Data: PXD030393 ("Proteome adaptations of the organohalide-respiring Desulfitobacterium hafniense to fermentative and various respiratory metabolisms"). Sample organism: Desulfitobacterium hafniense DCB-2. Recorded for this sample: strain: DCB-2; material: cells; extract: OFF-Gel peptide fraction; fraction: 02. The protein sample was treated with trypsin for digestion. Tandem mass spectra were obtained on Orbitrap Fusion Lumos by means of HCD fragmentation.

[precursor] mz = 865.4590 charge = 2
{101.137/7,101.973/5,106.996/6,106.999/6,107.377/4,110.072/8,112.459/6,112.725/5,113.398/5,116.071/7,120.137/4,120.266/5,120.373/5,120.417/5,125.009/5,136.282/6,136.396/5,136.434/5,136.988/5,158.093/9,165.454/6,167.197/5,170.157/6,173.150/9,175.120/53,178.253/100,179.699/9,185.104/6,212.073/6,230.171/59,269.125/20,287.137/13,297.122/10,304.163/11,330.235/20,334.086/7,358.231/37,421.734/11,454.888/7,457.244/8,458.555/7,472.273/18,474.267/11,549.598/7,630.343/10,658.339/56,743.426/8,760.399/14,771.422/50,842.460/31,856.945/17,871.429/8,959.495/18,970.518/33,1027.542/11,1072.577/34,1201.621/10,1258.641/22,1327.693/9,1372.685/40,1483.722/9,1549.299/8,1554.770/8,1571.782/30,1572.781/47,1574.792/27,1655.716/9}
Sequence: (tmt)-QNGELAQGQTAVER
Estimated probability: 99%
Other candidates: none in contention
Chemical formula: C68[13C]4H121N22[15N]O26; Mass error: +4.4 ppm; Explained intensity: 57%; Cleavages seen: 12 of 13; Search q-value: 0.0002; Order not shown by the fragments: Q9-T10
What each peak is: 158.093 y1-NH3; 175.120 y1; 230.171 tag ion; 287.137 y2-NH3; 304.163 y2; 330.235 a1; 358.231 b1; 457.244 y4-NH3; 472.273 b2; 474.267 y4; 630.343 a4; 658.339 b4; 743.426 a5; 760.399 y7; 771.422 b5; 842.460 b6; 856.945 precursor-NH3^2+; 871.429 y8-NH3; 959.495 y9; 970.518 b7; 1027.542 b8; 1072.577 y10; 1201.621 y11; 1258.641 y12; 1327.693 b11; 1372.685 y13